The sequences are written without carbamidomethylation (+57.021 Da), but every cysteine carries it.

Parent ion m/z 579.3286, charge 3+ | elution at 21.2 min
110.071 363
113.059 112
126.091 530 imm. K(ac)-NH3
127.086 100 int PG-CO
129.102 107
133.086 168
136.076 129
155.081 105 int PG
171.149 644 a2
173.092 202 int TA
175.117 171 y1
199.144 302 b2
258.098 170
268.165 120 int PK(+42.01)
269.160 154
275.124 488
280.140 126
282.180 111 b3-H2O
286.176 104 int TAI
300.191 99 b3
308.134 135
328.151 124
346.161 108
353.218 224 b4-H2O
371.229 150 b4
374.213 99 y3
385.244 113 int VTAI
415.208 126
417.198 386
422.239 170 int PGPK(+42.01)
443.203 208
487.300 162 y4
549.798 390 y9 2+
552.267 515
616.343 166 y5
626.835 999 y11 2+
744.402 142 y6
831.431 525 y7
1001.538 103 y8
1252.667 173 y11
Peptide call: VVTAIPGPK(+42.01)SQELQAR
Assignment confidence: 0.99
Modified residues: acetylation on K9
Chemical formula: C76H130N22O24
Calculated monoisotopic mass: 1734.9628 Da
Precursor mass error: +0.7 ppm
Explained intensity: 63%
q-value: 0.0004
Source protein: 4-aminobutyrate aminotransferase (gabT, O86823)
Protein positions: 10-25
Organism: Streptomyces coelicolor
Stretches of unproven order: P6-G7, Q14-A15

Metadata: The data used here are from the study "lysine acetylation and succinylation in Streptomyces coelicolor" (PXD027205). Sample species: Streptomyces coelicolor. The proteins were cleaved with trypsin. Instrument: Q Exactive HF-X (fragmentation by HCD).